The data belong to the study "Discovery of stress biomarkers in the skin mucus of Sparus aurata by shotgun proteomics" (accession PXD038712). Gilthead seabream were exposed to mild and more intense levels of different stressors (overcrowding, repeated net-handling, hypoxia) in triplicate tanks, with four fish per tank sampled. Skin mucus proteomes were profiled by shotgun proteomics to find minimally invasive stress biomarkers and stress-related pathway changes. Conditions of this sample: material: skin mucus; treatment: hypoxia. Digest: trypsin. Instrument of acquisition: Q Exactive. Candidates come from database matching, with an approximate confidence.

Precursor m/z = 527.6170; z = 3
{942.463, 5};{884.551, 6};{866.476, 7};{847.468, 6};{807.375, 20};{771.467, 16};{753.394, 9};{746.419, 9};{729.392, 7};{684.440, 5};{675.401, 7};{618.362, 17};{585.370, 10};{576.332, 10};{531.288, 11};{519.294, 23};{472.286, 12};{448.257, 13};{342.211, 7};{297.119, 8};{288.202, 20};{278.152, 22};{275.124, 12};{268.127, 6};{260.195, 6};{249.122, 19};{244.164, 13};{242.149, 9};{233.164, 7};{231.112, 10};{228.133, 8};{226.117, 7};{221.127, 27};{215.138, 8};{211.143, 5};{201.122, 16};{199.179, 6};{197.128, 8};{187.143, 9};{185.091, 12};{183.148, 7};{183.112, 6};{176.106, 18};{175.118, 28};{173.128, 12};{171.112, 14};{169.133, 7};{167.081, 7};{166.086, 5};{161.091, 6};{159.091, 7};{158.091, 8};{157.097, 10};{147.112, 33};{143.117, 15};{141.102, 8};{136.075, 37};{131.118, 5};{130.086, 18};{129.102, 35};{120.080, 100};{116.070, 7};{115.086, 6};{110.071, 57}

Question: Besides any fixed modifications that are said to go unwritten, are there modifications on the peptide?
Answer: Modifications to report: none.

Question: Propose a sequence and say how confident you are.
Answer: FTISPSTTQVAGIMK, high, 99%

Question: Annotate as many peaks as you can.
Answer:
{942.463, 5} unknown;{884.551, 6} unknown;{866.476, 7} unknown;{847.468, 6} y8;{807.375, 20} unknown;{771.467, 16} unknown;{753.394, 9} unknown;{746.419, 9} y7;{729.392, 7} y7-NH3;{684.440, 5} unknown;{675.401, 7} unknown;{618.362, 17} y6;{585.370, 10} unknown;{576.332, 10} unknown;{531.288, 11} unknown;{519.294, 23} y5;{472.286, 12} unknown;{448.257, 13} y4;{342.211, 7} unknown;{297.119, 8} unknown;{288.202, 20} unknown;{278.152, 22} y2;{275.124, 12} unknown;{268.127, 6} unknown;{260.195, 6} unknown;{249.122, 19} b2;{244.164, 13} unknown;{242.149, 9} internal AGI;{233.164, 7} unknown;{231.112, 10} b2-H2O;{228.133, 8} internal VAG;{226.117, 7} unknown;{221.127, 27} a2;{215.138, 8} unknown;{211.143, 5} unknown;{201.122, 16} unknown;{199.179, 6} unknown;{197.128, 8} unknown;{187.143, 9} unknown;{185.091, 12} unknown;{183.148, 7} unknown;{183.112, 6} unknown;{176.106, 18} unknown;{175.118, 28} unknown;{173.128, 12} unknown;{171.112, 14} unknown;{169.133, 7} unknown;{167.081, 7} unknown;{166.086, 5} unknown;{161.091, 6} unknown;{159.091, 7} unknown;{158.091, 8} unknown;{157.097, 10} unknown;{147.112, 33} y1;{143.117, 15} unknown;{141.102, 8} unknown;{136.075, 37} unknown;{131.118, 5} unknown;{130.086, 18} y1-NH3;{129.102, 35} y1-H2O;{120.080, 100} imm(F);{116.070, 7} unknown;{115.086, 6} unknown;{110.071, 57} unknown

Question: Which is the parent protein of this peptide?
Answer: F-actin-capping protein subunit alpha (CAPZA2, A0A671V8Q1), residues 195 to 209.

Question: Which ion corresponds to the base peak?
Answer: The peak at m/z 120.080 is imm(F): the immonium ion of phenylalanine.

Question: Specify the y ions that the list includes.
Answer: y1, y2, y4, y5, y6, y7 and y8.